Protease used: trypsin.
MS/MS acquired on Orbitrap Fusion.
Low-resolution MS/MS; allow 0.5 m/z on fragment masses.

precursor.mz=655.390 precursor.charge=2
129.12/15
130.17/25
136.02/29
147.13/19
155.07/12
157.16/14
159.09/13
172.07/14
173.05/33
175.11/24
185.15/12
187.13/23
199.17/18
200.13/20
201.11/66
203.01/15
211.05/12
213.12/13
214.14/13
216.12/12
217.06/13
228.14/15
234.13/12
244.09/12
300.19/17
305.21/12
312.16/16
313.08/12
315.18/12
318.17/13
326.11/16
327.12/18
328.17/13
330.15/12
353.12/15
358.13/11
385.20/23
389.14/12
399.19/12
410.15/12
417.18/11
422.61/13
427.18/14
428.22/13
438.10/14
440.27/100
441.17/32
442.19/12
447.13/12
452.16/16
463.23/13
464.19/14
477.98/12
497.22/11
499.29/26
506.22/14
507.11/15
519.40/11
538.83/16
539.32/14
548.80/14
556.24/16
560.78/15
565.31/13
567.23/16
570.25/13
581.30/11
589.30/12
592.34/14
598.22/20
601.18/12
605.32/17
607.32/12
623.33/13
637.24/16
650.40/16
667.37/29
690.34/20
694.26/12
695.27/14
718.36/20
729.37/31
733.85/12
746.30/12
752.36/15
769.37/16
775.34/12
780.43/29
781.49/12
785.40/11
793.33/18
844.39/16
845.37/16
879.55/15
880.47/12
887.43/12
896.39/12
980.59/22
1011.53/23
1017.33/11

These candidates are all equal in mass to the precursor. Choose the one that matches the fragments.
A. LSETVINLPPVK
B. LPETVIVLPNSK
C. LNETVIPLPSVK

Best fit: A

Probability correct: 99%
Annotation:
ion	m/z
y4	440.27
b2	201.11
a2	173.05
y4 M+1	441.17
a7	729.37
y7	780.43
y6	667.37
y9	980.59
y1	147.13
y6-17	650.40
b3-18	312.16
y8	879.55
y1-18	129.12
y2-18	228.14
y7 M+1	781.49
b3	330.15